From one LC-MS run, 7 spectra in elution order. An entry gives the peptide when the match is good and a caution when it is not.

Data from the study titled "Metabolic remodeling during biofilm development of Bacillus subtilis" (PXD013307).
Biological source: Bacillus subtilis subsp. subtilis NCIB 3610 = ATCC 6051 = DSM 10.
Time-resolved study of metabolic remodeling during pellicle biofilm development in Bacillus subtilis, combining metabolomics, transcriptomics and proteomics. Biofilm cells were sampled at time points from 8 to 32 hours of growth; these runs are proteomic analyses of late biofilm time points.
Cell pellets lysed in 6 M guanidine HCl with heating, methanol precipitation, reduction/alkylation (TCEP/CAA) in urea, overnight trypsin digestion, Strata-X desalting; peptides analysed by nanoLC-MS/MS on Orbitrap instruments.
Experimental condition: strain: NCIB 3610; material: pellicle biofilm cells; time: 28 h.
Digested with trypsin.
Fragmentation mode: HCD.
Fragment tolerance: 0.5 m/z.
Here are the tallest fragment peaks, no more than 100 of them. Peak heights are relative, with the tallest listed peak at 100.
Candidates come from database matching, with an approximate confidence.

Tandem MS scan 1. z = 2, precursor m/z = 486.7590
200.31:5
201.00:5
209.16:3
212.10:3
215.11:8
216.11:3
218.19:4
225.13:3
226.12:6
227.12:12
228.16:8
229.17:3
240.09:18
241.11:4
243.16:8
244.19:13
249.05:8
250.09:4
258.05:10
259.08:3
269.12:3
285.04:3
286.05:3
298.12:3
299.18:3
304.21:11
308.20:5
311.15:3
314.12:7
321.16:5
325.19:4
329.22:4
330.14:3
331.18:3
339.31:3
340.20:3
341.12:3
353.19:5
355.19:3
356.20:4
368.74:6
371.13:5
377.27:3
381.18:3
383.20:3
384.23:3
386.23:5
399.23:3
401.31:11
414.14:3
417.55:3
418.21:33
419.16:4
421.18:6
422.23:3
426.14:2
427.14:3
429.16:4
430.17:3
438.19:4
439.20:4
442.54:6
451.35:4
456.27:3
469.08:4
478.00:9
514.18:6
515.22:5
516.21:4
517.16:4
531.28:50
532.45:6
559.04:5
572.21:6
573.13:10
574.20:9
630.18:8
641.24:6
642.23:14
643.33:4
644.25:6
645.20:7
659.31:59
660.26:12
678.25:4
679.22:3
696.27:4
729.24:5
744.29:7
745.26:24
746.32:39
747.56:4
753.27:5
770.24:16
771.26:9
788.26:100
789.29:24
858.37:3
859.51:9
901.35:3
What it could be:
* ALEQLNER - fairly confident, 95%
Measured neutral mass: 971.503 Da
Assignments:
y2: 304.21
y3: 418.21
y4: 531.28
y5: 659.31
y6: 788.26
b3: 314.12
y5-NH3: 642.23
prec-H2O++: 478.00
y3 isotope: 419.16
y4 isotope: 532.45
y5-NH3 isotope: 643.33
y5 isotope: 660.26
y6 isotope: 789.29

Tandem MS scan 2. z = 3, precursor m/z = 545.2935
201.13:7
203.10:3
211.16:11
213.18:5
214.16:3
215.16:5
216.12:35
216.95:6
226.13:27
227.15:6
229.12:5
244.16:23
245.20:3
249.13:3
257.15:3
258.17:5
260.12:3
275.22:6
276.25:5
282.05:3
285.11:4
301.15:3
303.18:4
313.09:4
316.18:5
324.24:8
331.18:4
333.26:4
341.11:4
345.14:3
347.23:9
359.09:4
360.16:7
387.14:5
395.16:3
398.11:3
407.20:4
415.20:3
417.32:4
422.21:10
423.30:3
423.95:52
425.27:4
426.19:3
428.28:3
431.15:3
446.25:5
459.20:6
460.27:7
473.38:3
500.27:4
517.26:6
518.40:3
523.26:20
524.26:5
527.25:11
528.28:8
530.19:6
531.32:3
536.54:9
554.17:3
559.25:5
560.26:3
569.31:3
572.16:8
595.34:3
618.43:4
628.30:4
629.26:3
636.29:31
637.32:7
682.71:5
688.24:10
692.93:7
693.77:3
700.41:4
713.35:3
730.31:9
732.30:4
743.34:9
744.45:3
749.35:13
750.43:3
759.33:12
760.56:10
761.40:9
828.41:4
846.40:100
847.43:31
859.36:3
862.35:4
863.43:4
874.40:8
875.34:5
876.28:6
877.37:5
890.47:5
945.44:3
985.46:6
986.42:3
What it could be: none found
Measured neutral mass: 1632.859 Da

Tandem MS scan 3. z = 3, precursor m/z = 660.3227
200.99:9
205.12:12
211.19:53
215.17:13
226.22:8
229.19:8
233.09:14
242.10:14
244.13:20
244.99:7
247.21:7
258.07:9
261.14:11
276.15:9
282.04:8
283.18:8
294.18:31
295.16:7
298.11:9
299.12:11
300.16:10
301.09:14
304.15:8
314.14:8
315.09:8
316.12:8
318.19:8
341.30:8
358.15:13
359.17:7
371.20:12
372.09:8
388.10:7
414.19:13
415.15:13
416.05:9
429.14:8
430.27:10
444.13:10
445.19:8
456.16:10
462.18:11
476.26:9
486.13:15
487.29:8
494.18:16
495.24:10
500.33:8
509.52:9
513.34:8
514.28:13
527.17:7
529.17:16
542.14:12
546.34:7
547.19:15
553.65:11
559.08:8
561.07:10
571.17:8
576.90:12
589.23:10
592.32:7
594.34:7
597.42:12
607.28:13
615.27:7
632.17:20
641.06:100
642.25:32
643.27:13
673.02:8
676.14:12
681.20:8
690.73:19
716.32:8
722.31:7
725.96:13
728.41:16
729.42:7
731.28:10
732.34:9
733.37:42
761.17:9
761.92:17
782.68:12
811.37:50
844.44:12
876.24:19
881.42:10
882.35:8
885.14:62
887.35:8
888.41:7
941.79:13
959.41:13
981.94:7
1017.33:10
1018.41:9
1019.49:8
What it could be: unknown
Measured neutral mass: 1977.946 Da

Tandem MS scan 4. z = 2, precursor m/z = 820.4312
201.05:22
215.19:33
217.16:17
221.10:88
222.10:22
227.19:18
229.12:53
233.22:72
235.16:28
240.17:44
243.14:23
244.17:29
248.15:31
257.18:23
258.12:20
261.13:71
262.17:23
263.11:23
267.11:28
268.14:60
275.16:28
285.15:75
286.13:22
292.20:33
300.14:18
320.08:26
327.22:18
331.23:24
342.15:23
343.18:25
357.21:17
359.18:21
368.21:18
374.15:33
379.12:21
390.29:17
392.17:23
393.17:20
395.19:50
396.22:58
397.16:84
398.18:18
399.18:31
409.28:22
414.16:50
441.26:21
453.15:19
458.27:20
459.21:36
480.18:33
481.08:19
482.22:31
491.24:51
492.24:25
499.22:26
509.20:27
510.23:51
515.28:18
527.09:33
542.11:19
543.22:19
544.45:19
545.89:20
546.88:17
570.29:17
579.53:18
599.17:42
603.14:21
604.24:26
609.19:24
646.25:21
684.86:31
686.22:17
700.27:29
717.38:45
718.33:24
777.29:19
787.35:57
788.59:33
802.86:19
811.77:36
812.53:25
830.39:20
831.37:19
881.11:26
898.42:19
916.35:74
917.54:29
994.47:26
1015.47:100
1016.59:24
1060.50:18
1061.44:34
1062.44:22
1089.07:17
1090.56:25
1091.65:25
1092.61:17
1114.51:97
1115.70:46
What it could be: no peptide assigned
Measured neutral mass: 1638.848 Da

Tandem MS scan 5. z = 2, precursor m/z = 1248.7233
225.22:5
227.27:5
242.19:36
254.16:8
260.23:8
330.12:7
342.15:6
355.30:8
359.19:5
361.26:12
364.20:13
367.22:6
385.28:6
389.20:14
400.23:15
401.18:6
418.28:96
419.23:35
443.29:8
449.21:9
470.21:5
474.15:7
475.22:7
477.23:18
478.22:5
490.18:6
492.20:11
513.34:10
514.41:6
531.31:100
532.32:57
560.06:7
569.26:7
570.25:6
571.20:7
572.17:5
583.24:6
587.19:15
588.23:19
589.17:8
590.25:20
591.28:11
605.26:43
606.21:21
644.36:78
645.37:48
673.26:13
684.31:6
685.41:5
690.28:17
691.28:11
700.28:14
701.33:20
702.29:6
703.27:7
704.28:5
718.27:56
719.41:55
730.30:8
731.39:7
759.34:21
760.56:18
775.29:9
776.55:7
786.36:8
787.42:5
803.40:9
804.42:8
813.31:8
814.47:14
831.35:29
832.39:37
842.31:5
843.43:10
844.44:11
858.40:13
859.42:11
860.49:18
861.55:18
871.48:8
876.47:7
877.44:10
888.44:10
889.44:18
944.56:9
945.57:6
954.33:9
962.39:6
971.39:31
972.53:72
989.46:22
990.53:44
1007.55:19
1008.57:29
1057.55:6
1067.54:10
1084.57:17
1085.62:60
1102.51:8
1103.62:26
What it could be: unknown
Measured neutral mass: 2495.432 Da

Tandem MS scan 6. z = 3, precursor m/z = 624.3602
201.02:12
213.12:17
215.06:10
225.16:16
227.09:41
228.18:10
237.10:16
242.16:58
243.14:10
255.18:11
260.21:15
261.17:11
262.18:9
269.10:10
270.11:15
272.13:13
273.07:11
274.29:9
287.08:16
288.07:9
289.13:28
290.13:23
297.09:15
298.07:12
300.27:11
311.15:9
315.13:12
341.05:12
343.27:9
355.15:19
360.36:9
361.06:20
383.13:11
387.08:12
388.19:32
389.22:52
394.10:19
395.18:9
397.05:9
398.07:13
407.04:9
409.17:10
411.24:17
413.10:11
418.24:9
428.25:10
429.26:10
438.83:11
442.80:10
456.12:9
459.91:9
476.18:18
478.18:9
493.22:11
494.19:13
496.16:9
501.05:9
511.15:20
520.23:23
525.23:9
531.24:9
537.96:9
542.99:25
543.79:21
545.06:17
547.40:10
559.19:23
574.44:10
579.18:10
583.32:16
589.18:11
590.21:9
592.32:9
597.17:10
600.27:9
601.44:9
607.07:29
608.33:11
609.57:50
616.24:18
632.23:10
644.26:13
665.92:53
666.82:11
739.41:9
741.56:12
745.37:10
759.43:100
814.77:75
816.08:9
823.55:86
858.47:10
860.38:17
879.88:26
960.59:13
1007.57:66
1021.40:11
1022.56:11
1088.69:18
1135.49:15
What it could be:
* LLQWLEETILRDTLK - confident, 98%
Measured neutral mass: 1870.059 Da
Assignments:
y2: 260.21
y4: 476.18
y5: 632.23
y6: 745.37
y7: 858.47
y10++: 609.57
y11++: 665.92
b2: 227.09
b3: 355.15
y2-H2O: 242.16

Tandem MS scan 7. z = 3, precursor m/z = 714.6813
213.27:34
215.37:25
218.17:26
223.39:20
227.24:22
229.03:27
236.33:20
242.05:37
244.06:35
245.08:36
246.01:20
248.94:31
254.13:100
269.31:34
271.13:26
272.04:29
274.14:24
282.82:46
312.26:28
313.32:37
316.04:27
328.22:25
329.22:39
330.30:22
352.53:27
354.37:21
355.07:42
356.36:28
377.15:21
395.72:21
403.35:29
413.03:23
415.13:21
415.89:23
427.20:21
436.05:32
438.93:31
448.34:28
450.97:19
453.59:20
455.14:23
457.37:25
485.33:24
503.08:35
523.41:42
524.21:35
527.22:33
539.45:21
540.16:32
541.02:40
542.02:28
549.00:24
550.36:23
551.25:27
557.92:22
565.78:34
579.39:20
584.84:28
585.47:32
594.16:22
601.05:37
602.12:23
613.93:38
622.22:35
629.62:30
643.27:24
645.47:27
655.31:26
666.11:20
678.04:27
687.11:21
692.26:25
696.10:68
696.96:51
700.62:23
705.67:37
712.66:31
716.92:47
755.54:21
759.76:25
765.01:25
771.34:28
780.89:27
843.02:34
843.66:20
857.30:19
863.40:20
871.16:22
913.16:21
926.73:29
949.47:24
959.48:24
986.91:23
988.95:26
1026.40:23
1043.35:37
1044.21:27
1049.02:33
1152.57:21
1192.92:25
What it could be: no peptide assigned
Measured neutral mass: 2141.022 Da